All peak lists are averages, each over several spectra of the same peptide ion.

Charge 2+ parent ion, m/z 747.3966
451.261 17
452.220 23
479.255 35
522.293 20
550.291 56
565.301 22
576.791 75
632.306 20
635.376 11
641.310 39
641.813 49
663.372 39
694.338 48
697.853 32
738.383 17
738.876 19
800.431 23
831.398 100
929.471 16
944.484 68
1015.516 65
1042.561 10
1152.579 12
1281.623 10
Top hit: VLEHAIHEIYNR
Probability: 99%
Monoisotopic mass: 1492.7787 Da | Matched intensity: 100% | Residues the ladder does not order: Y10-R12
Explained peaks:
a4: 451.261
y3: 452.220
b4: 479.255
a5: 522.293
b5: 550.291
y4: 565.301
y9(2+): 576.791
y10-H2O(2+): 632.306
a6: 635.376
y10(2+): 641.310
y10(2+) iso1: 641.813
b6: 663.372
y5: 694.338
y11(2+): 697.853
prec-H2O(2+): 738.383
prec-NH3(2+): 738.876
b7: 800.431
y6: 831.398
b8: 929.471
y7: 944.484
y8: 1015.516
b9: 1042.561
y9: 1152.579
y10: 1281.623

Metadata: The sample was prepared from Zea mays. Ions fragmented via CID.